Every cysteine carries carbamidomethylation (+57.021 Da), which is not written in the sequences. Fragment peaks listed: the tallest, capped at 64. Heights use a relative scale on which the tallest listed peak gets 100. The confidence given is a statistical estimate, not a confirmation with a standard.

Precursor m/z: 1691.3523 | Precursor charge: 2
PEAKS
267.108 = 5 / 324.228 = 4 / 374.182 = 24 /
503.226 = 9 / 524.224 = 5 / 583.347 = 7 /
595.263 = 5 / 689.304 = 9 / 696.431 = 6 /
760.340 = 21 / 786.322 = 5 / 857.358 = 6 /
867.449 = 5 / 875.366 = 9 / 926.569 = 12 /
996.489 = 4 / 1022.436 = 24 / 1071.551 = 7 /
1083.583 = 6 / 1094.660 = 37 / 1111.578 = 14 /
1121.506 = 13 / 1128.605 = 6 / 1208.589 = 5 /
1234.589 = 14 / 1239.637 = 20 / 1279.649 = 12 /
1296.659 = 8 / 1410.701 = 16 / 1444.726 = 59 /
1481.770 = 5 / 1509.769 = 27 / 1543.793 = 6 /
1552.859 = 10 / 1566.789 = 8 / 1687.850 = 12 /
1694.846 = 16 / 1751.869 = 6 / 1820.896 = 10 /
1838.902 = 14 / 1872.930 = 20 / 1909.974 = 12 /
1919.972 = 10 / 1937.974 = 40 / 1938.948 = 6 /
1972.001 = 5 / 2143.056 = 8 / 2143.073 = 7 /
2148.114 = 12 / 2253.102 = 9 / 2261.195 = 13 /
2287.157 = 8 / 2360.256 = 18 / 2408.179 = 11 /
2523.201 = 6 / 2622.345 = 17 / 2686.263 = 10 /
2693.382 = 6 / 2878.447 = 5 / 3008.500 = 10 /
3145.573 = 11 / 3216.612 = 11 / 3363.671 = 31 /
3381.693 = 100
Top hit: LIVEQIYDHQGNVGQGSVPILVFDAWEHAF
How sure: confident, 99%
PTMs: none
Molecular formula: C157H229N39O45
Calculated mass: 3380.6830 Da
Precursor mass error: +2.1 ppm
Explained intensity: 81%
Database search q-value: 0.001
Protein's organism: Streptomyces rimosus
Observed mass: 3380.690 Da
Residues whose order the peaks leave open: L1-Q5, P19-I20
Assigned peaks: [(374.182, "y3 +HAF"), (503.226, "y4 +E"), (689.304, "y5 +W"), (760.340, "y6 +A"), (875.366, "y7 +D"), (1022.436, "y8 +F"), (1121.506, "y9 +V"), (1234.589, "y10 +L"), (1444.726, "y12 +PI"), (1543.793, "y13 +V"), (1687.850, "y15 +GS"), (1872.930, "y17 +GQ"), (1972.001, "y18 +V"), (2143.056, "y20 +GN"), (2408.179, "y22 +HQ"), (2523.201, "y23 +D"), (2686.263, "y24 +Y"), (583.347, "b5"), (696.431, "b6 +I"), (1111.578, "b9 +YDH"), (1239.637, "b10 +Q"), (1296.659, "b11 +G"), (1410.701, "b12 +N"), (1509.769, "b13 +V"), (1566.789, "b14 +G"), (1694.846, "b15 +Q"), (1751.869, "b16 +G"), (1838.902, "b17 +S"), (1937.974, "b18 +V"), (2148.114, "b20 +PI"), (2261.195, "b21 +L"), (2360.256, "b22 +V"), (2622.345, "b24 +FD"), (2693.382, "b25 +A"), (3008.500, "b27 +WE"), (3145.573, "b28 +H"), (3216.612, "b29 +A"), (857.358, "y7-H2O"), (2253.102, "y21-H2O"), (1820.896, "b17-H2O"), (1919.972, "b18-H2O"), (1083.583, "a9"), (1481.770, "a13"), (1909.974, "a18"), (3381.693, "parent"), (267.108, "internal EH"), (324.228, "internal PIL"), (524.224, "internal AWEH")]

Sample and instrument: Sample organism: Streptomyces rimosus subsp. rimosus. Conditions of this sample: material: cells. Enzyme: trypsin. The mass spectrometer used for acquisition was Q Exactive HF. Fragment m/z values are singly charged equivalents where a charge could be assigned, and as recorded otherwise.